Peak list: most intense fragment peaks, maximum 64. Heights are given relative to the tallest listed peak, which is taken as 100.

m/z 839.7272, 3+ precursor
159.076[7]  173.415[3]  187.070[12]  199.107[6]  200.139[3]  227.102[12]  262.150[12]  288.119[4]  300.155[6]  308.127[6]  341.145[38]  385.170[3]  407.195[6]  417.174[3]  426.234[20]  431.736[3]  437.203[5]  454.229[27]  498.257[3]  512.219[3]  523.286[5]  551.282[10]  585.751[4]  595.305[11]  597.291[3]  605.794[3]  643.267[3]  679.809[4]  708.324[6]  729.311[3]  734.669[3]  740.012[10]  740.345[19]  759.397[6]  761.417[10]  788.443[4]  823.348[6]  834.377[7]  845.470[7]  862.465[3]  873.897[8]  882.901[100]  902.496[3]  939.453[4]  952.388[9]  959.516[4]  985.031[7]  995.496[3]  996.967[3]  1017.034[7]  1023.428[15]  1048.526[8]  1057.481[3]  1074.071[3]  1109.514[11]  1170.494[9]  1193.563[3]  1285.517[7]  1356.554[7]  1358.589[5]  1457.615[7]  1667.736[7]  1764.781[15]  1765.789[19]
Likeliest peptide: DAIPENLPPLTADFAEDK(+58.01)DVC(+58.01)K
Match confidence: more likely than not
Close rivals: none close
Neutral mass: 2516.160 Da
Peak annotations: 159.076 (a2) | 187.070 (b2) | 199.107 (internal PE-28) | 227.102 (internal PE) | 288.119 (internal TAD) | 300.155 (b3) | 308.127 (y2) | 341.145 (internal PEN) | 407.195 (y3) | 454.229 (internal IPEN) | 498.257 (internal PLTAD) | 512.219 (y8^2+) | 551.282 (internal PENLP) | 585.751 (y9^2+) | 595.305 (internal PPLTAD) | 643.267 (y10^2+) | 708.324 (y5) | 729.311 (y12^2+) | 740.012 (y19^3+) | 740.345 (y19^3+ iso1) | 823.348 (y6) | 834.377 (y14^2+) | 873.897 (y15-18^2+) | 882.901 (y15^2+) | 939.453 (y16^2+) | 952.388 (y7) | 1023.428 (y8) | 1109.514 (y19^2+) | 1170.494 (y9) | 1285.517 (y10) | 1356.554 (y11) | 1457.615 (y12) | 1667.736 (y14) | 1764.781 (y15) | 1765.789 (y15 iso1)

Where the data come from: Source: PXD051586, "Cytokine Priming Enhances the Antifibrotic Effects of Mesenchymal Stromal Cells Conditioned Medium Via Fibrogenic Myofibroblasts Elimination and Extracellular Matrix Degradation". Species: Homo sapiens. Conditions of this sample: strain: adipose-derived mesenchymal stromal cells; material: conditioned medium; treatment: none (resting); extract: proteins retained on 3 kDa filter. Enzyme: trypsin. Measured on Orbitrap Fusion.